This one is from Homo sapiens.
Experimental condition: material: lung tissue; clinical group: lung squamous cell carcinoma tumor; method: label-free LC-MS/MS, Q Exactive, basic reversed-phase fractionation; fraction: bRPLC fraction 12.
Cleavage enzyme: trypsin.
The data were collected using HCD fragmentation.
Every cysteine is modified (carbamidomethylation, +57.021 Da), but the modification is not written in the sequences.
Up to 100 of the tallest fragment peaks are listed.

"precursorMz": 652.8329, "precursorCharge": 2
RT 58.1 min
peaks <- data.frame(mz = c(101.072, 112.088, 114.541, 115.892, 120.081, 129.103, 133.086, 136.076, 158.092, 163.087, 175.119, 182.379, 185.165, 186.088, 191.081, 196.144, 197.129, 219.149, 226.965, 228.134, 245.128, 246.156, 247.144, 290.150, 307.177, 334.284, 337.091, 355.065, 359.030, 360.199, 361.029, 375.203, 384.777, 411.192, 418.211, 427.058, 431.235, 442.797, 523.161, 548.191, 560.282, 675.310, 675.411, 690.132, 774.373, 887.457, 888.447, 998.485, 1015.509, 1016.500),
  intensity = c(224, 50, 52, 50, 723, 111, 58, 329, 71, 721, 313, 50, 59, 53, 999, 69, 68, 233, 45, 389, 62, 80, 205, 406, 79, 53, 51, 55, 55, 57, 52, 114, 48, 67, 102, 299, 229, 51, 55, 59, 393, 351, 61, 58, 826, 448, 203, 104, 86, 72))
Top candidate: [+43.0058]-FVQIVDEANAR
Conf.: firm, 99%
Modifications: carbamylation on the N-terminus
Formula: C56H89N17O19
Backbone bonds with an ion: 10 of 10
Source protein: Dual specificity protein phosphatase 23 (DUSP23, Q9BVJ7)
Location: 77-87
Taxon: Homo sapiens
What each peak is:
175.119 → y1 +R
246.156 → y2 +A
360.199 → y3 +N
431.235 → y4 +A
560.282 → y5 +E
675.310 → y6 +D
774.373 → y7 +V
887.457 → y8 +I
1015.509 → y9 +Q
191.081 → b1 +[+43.0058]-F
290.150 → b2 +V
418.211 → b3 +Q
158.092 → y1-NH3
998.485 → y9-NH3
163.087 → a1
186.088 → int AN
228.134 → int VQ
101.072 → Q immonium
112.088 → R-NH3 immonium
120.081 → F immonium